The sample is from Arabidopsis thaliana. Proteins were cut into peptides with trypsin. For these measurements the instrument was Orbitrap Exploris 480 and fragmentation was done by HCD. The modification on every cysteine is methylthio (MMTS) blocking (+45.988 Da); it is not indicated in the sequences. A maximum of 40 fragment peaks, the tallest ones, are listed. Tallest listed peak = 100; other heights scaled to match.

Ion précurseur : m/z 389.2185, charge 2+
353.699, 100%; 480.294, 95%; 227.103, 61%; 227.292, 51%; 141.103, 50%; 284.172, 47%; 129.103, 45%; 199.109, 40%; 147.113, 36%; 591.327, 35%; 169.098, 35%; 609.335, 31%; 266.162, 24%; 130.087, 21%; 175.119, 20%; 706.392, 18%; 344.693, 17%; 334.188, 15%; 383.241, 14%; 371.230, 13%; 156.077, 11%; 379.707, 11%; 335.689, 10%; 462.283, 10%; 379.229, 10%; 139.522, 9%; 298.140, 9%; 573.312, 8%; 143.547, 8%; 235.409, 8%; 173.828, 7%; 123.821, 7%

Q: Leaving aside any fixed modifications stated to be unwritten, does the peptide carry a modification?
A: Modifications to report: none.

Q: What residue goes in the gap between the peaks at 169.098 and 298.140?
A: The peaks are 129.042 apart, matching glutamate (E) with residue mass 129.043.

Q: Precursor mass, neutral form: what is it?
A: The neutral mass is 776.422 Da, from (m/z − 1.00728) × 2.

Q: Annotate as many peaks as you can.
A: y6²⁺ = 353.699 | y4 = 480.294 | internal PE = 227.103 | a2 = 141.103 | y2 = 284.172 | y1-H2O = 129.103 | internal PE-CO = 199.109 | y1 = 147.113 | y5-H2O = 591.327 | b2 = 169.098 | y5 = 609.335 | y2-H2O = 266.162 | y1-NH3 = 130.087 | y6 = 706.392 | y6-H2O²⁺ = 344.693 | internal PVH = 334.188 | y3 = 383.241 | y4-H2O = 462.283 | b3 = 298.140

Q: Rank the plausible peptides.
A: APEPVHK
Chance of being right: 0.90

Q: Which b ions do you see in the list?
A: b2 and b3.

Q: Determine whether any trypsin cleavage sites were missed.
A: Zero missed sites.

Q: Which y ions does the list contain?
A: y1, y2, y3, y4, y5 and y6.

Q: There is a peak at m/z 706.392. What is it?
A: The peak at m/z 706.392 belongs to y6, i.e. the last 6 residues (PEPVHK), charge 1+.